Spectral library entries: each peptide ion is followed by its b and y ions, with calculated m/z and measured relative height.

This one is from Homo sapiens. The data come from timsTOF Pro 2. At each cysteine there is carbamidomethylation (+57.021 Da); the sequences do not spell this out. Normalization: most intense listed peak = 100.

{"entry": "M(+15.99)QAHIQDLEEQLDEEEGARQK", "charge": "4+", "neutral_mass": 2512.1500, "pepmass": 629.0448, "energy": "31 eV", "mz": [431.272, 559.331, 597.281, 688.374, 780.860, 837.402, 840.367, 953.451, 1061.486, 1174.570], "intensity": [24, 87, 96, 44, 100, 75, 47, 49, 20, 42], "label": ["y3", "y5", "b5", "y6", "y13^2+", "y14^2+", "b7", "b8", "y9", "y10"]}

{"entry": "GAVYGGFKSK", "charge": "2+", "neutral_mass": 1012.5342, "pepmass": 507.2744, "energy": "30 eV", "mz": [362.240, 566.330, 623.351, 786.414, 885.483], "intensity": [28, 16, 68, 100, 19], "label": ["y3", "y5", "y6", "y7", "y8"]}

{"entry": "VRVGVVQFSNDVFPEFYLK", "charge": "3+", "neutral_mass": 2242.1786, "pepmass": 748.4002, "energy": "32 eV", "mz": [260.197, 398.716, 423.260, 443.269, 511.335, 570.329, 601.320, 610.404, 738.462, 796.424, 885.531, 943.492, 972.562, 1042.561, 1086.605, 1201.632, 1271.631, 1300.701, 1358.663, 1447.769], "intensity": [53, 74, 45, 100, 85, 61, 71, 66, 43, 42, 94, 63, 53, 10, 31, 68, 31, 31, 10, 43], "label": ["y2", "y6^2+", "y3", "b8^2+", "b5", "y4", "b11^2+", "b6", "b7", "y6", "b8", "y7", "b9", "y8", "b10", "b11", "y10", "b12", "y11", "b13"]}